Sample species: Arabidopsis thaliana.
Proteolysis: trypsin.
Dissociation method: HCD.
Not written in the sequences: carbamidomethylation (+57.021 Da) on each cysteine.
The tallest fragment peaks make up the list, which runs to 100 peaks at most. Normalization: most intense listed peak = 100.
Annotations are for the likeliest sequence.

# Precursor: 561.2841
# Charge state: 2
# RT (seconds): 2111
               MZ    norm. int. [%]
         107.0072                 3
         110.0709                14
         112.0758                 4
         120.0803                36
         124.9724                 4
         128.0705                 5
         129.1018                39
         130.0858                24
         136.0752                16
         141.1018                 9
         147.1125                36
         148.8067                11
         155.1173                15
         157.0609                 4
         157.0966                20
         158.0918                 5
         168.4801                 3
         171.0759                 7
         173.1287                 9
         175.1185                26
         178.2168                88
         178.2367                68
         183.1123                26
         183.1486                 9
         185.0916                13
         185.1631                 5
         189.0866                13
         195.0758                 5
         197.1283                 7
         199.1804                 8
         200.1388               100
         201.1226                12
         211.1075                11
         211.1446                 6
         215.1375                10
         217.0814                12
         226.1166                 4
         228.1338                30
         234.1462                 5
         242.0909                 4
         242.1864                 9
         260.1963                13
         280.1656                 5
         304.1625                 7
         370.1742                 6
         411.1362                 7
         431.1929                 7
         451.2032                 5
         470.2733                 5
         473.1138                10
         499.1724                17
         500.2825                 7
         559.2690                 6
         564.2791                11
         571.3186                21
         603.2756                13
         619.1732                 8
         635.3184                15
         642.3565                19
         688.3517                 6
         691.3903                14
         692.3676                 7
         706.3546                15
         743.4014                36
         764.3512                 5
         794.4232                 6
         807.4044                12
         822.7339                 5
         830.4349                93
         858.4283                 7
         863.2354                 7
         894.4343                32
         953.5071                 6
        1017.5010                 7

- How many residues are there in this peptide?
  10 residues.

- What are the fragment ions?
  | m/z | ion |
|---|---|
| 175.1185 | y(1) +R |
| 304.1625 | y(2) +E |
| 564.2791 | y(4) +LM(+15.99) |
| 635.3184 | y(5) +A |
| 706.3546 | y(6) +A |
| 807.4044 | y(7) +T |
| 894.4343 | y(8) +S |
| 228.1338 | b(2) +NL |
| 158.0918 | y(1)-NH3 |
| 500.2825 | y(4)-CH4SO |
| 571.3186 | y(5)-CH4SO |
| 642.3565 | y(6)-CH4SO |
| 688.3517 | y(6)-H2O |
| 743.4014 | y(7)-CH4SO |
| 830.4349 | y(8)-CH4SO |
| 211.1075 | b(2)-NH3 |
| 200.1388 | a(2) |

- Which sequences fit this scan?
  NLSTAALM(+15.99)ER
Reliability: confident, 99%
Not ruled out: -

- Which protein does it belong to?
  Protein pleiotropic regulator PRL2 (PRL2, Q39190), residues 137 to 146; the same sequence is also encoded elsewhere (other genes: 4).